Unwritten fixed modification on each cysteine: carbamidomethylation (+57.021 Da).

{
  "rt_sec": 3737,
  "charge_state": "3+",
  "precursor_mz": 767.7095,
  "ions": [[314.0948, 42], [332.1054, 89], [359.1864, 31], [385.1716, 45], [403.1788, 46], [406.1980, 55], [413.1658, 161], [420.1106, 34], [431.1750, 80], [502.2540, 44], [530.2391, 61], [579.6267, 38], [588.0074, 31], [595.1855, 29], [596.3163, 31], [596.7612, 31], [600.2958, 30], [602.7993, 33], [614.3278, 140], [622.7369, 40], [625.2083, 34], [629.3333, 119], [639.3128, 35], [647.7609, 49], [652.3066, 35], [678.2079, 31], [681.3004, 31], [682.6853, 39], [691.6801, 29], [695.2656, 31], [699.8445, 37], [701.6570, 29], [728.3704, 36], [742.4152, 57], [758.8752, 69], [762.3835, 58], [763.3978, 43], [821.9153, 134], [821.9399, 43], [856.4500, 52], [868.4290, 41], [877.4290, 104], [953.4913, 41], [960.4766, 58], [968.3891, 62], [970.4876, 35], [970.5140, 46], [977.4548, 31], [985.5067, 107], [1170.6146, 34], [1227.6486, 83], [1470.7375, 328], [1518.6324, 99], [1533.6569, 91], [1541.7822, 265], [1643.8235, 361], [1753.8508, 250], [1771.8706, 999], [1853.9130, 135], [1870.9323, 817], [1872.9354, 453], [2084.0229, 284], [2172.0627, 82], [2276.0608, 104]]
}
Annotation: 359.1864 is y3, 629.3333 is y6, 742.4152 is y7, 856.4500 is y8, 970.5140 is y9, 1170.6146 is y11, 1227.6486 is y12, 614.3278 is y12^2+, 1470.7375 is y14, 1541.7822 is y15, 821.9153 is y16^2+, 1771.8706 is y17, 1870.9323 is y18, 985.5067 is y19^2+, 2172.0627 is y21, 332.1054 is b3, 431.1750 is b4, 530.2391 is b5, 953.4913 is y9-NH3, 762.3835 is y15-H2O^2+, 1753.8508 is y17-H2O, 877.4290 is y17-H2O^2+, 1853.9130 is y18-NH3, 314.0948 is b3-H2O, 413.1658 is b4-H2O, 403.1788 is a4
ID: ESDVVETAGWGSLNNLGGRPDK (99%)
PTMs: none; Molecular formula: C97H153N29O36; Calculated mass: 2300.1033 Da; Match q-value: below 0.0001; Measured neutral mass: 2300.107 Da; Residues whose order the peaks leave open: S2-D3, G9-W10, S12-L13, G17-R19, P20-K22

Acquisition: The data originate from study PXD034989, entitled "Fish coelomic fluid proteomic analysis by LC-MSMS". The digesting enzyme was trypsin. Measurements were performed with timsTOF Pro as the instrument.